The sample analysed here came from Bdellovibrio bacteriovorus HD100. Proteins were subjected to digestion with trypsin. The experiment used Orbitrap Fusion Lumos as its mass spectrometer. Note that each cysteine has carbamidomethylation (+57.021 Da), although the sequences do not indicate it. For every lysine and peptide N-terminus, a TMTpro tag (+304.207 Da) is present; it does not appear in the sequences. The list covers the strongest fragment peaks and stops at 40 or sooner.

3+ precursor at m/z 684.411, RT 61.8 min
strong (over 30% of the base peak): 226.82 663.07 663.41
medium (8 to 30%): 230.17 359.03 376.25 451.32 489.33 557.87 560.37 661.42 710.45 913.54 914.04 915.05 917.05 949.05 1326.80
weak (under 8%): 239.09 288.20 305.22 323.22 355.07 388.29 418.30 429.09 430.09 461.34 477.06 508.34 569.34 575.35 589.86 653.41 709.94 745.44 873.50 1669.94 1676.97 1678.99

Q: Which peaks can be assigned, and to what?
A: 288.20 y2, 589.86 y7²⁺, 376.25 b1, 489.33 b2, 560.37 b3, 661.42 b4, 873.50 b6, 653.41 b7²⁺, 709.94 b8²⁺, 569.34 y5-CH4SO, 557.87 y7-CH4SO²⁺, 1326.80 y9-CH4SO, 461.34 a2, 663.07 p-CH4SO³⁺, 305.22 tag ion, 663.41 p-CH4SO³⁺ iso1

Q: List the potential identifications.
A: AIATPDKLPM[Oxidation]TIR, secure, 99%